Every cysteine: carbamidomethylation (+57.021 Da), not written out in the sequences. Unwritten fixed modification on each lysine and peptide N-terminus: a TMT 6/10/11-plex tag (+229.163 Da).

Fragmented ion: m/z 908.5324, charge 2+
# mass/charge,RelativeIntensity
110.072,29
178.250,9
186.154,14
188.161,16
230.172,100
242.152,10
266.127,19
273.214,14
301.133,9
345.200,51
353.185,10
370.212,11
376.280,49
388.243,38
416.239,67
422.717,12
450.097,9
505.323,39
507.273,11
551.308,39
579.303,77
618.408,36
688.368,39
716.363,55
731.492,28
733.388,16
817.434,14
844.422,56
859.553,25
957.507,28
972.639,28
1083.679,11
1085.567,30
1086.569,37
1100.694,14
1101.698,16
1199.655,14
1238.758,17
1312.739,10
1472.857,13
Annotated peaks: 230.172 (intact tag); 579.303 (b_3); 416.239 (b_2); 844.422 (b_5); 716.363 (b_4); 345.200 (b_1); 376.280 (y_1); 688.368 (a_4); 551.308 (a_3); 505.323 (y_2); 388.243 (a_2); 1086.569 (b_7 isotope); 618.408 (y_3); 1085.567 (b_7); 110.072 (immonium H); 972.639 (y_6); 957.507 (b_6); 731.492 (y_4); 859.553 (y_5); 266.127 (int(HQ)); 1101.698 (y_7 isotope); 1100.694 (y_7); 422.717 (b_5^2+); 1083.679 (y_7-17); 507.273 (int(HQLQ)); 370.212 (int(QLQ)); 242.152 (int(QL)); 301.133 (int(YH))
ID: DAYHQLQLLEK, 99%
Precursor error: +11.3 ppm
Bonds covered: 10 of 10
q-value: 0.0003
Protein match: Glucose-6-phosphate isomerase (pgi, B8G1G1)
Residues: 45-55
Species: Desulfitobacterium hafniense
Observed mass: 1815.050 Da

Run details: Taxon: Desulfitobacterium hafniense DCB-2. The sample: strain: DCB-2; material: cells; extract: OFF-Gel peptide fraction; fraction: 05. Digested with trypsin. Mass spectrometer Orbitrap Fusion Lumos, fragmentation HCD.